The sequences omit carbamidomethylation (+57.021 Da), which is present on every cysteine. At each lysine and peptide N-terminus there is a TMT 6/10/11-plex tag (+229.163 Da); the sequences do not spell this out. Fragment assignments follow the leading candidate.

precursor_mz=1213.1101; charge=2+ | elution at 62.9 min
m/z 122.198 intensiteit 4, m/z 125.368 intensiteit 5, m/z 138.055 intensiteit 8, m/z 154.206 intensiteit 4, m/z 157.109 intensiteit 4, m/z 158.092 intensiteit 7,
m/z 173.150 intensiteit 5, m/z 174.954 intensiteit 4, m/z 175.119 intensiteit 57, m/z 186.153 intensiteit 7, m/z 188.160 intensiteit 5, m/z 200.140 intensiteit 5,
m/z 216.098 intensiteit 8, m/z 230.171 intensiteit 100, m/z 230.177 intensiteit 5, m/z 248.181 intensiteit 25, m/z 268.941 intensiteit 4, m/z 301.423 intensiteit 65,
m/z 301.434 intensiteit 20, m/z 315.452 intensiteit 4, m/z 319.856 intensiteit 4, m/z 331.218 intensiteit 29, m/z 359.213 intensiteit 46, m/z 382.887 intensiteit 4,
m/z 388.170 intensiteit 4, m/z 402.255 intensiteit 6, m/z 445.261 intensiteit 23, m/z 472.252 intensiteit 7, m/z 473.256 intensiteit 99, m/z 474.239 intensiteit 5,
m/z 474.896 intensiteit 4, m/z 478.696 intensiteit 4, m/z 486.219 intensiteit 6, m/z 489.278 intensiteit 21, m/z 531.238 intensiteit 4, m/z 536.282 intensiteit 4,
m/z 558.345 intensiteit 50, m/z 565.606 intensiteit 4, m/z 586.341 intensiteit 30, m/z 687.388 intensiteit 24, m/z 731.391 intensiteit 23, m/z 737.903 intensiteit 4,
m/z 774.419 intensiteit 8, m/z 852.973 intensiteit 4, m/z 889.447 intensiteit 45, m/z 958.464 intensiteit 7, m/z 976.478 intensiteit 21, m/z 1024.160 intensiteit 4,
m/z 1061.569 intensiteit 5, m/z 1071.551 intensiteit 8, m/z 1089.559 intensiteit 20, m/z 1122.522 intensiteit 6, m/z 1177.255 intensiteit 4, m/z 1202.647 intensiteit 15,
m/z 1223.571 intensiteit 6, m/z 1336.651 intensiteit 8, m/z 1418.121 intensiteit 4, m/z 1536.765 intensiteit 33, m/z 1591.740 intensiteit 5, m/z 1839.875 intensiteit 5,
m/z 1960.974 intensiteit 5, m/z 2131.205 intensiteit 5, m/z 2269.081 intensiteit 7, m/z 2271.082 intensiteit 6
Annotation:
157.109,y(1)-H2O
158.092,y(1)-NH3
175.119,y(1)
216.098,int. TN
230.171,cleaved tag
331.218,a(1)
359.213,b(1)
445.261,a(2)
472.252,y(4)-NH3
473.256,b(2)
489.278,y(4)
558.345,a(3)
586.341,b(3)
687.388,b(4)
774.419,b(5)
889.447,b(6)
958.464,b(7)-H2O
976.478,b(7)
1061.569,a(8)
1071.551,b(8)-H2O
1089.559,b(8)
1122.522,y(10)
1202.647,b(9)
1223.571,y(11)
1336.651,y(12)
1536.765,y(14)
1839.875,y(17)
ID: ENITSDSLLTTNMASENTVR
Confidence: 99%
Modifications: only the fixed ones | Elemental formula: C96[13C]4H170N27[15N]O39S | Precursor error: +2.1 ppm | Explained intensity: 71% | Backbone bonds with an ion: 12 of 19 | Source protein: WD repeat-containing protein 44 (Wdr44, Q6NVE8) | Position in protein: 281-300 | Species: Mus musculus | Measured neutral mass: 2424.206 Da | Stretches of unproven order: T11-E16, N17-V19

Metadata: The sample material stems from Mus musculus. Recorded for this sample: run type: fraction series; material: hippocampus; time: 12 months of age; extract: RIPA-insoluble fraction (8 M urea, 2% SDS); tmt mix: wild type and N40K transgenic; fraction: 33. Proteolysis: trypsin. Tandem mass spectra were obtained on Q Exactive HF by means of HCD fragmentation.